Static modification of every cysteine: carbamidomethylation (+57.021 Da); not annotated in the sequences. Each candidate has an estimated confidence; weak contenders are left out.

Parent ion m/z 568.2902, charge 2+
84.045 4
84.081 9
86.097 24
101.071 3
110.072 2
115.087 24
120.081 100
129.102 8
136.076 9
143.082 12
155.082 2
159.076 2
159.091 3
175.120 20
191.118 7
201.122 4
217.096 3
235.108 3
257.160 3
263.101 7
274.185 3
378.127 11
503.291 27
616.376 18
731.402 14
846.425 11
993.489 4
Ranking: {"AAFDDLGATVR": "very strong"}
Elemental formula: C49H78N14O17; Share of listed intensity explained: 84%; Bond coverage: 7 of 10; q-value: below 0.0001; Neutral mass: 1134.566 Da
Peak labels:
175.120	y1+
274.185	y2+
503.291	y5+
616.376	y6+
731.402	y7+
846.425	y8+
993.489	y9+
143.082	b2+
257.160	y2-NH3+
115.087	a2+
201.122	int. TV
235.108	int. FD-CO
263.101	int. FD
378.127	int. FDD
86.097	imm L/I
120.081	imm F

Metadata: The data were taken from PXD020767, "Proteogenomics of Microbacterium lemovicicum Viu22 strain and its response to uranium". The origin of the sample is Microbacterium sp. LEw-1055. The sample: strain: Viu22. The protease used was trypsin. Which instrument? Q Exactive HF.